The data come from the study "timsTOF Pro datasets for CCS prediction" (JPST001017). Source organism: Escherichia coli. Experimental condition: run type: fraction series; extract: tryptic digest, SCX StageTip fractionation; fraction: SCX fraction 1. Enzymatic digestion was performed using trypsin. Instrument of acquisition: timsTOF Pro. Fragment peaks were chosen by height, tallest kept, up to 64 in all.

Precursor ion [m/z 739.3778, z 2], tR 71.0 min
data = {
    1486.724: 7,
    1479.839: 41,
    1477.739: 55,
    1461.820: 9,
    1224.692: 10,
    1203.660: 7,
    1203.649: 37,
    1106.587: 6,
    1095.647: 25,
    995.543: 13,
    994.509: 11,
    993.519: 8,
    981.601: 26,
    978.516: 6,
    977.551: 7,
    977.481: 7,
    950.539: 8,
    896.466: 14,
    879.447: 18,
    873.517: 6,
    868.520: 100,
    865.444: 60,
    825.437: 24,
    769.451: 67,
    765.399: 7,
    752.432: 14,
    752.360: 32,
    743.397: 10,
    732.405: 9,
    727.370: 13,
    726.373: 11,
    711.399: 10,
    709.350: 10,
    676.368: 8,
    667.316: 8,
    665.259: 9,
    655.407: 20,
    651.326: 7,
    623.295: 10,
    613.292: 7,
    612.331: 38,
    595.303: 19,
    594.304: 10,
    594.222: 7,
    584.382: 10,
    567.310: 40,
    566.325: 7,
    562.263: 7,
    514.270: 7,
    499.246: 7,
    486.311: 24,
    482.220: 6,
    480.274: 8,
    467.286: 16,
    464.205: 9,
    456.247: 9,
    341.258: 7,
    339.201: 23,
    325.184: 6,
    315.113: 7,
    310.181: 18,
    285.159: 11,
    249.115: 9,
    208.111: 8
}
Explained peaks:
- 310.181: y2 +YK
- 594.304: y4 +FH
- 651.326: y5 +G
- 752.360: y6 +T
- 865.444: y7 +L
- 993.519: y8 +Q
- 1106.587: y9 +L
- 1203.649: y10 +P
- 613.292: b5
- 726.373: b6 +L
- 709.350: b6-NH3
- 1477.739: parent
Best candidate: (pyro)-QYPLQLTGFHYK [confident, 99%]
Mods: cyclisation to pyroglutamate on the N-terminus
Formula: C72H100N16O18
Monoisotopic mass: 1476.7402 Da
Error: +0.6 ppm
Matched intensity: 24%
Protein: Dimethyl sulfoxide reductase DmsA (dmsA, P18775)
Protein positions: 692-703
Observed mass: 1476.741 Da
Order taken from the database: Q1-Y2, F9-H10, Y11-K12